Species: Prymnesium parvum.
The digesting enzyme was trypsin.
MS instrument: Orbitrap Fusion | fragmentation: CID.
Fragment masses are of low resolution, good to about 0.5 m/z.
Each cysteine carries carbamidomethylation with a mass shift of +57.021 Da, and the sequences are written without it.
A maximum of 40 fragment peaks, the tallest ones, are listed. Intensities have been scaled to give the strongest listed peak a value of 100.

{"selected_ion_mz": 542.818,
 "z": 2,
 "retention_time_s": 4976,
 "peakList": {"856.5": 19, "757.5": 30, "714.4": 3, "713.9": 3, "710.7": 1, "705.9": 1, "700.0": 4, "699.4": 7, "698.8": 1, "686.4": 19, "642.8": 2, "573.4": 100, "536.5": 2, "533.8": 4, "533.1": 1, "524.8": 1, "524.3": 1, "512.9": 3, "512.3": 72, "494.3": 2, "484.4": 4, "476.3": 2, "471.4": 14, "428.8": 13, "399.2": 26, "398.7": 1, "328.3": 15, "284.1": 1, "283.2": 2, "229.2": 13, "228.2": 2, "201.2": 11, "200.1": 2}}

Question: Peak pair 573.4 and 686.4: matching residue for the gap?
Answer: Gap 113.0: leucine or isoleucine (L/I), residue mass 113.1.

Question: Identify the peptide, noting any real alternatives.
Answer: DIVAIPTSIR
Estimated confidence: very high

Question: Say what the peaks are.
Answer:
ion	m/z
a(2)	201.2
b(2)	229.2
b(3)	328.3
b(4)	399.2
y(8)(2+)	428.8
y(4)	476.3
a(5)	484.4
b(5)-H2O	494.3
b(5)	512.3
precursor-H2O(2+)	533.8
y(5)	573.4
y(6)	686.4
y(7)	757.5
y(8)	856.5